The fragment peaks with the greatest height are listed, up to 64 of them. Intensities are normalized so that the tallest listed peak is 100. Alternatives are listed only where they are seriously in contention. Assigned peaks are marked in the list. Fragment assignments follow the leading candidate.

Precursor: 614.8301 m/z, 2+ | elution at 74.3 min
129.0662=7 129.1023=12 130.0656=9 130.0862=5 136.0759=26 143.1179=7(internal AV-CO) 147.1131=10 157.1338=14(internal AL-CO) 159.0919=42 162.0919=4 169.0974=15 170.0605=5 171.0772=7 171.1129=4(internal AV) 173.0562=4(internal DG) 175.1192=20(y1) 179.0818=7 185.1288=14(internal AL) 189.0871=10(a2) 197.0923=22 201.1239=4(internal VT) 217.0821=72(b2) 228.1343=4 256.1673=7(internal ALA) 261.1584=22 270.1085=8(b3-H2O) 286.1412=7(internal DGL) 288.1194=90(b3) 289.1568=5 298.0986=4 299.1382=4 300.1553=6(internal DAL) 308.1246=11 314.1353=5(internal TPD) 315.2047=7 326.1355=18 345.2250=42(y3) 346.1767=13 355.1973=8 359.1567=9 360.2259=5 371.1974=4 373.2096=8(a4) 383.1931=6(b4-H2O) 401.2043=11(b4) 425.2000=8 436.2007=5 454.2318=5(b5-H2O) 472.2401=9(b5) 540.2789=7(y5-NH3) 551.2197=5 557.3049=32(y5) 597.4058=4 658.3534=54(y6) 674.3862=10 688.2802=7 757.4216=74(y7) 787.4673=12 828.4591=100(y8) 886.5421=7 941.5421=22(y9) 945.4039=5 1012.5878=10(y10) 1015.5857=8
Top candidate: TDALAVTPDGLR
Conf.: 99%
Modified residues: none | Elemental formula: C52H89N15O19 | Calculated mass: 1227.6459 Da | Share of listed intensity explained: 65% | Cleavages seen: 8 of 11 | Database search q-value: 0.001 | From protein: ATP-dependent RNA helicase (A0A8R2QYR7) | Species: Bombyx mori | Order not fixed by the main ion series: T1-D2, P8-D9, G10-L11

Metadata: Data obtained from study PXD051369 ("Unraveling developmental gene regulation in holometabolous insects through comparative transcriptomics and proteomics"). Origin (species): Bombyx mori. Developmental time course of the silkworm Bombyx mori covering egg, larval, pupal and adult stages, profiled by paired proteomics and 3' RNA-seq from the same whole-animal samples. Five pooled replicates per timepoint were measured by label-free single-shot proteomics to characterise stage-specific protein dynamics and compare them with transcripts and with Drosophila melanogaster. The sample: material: whole animal; time: egg, freshly laid (white); stage: egg. Proteins were proteolysed with trypsin. Spectra were recorded on Orbitrap Exploris 480 using HCD fragmentation.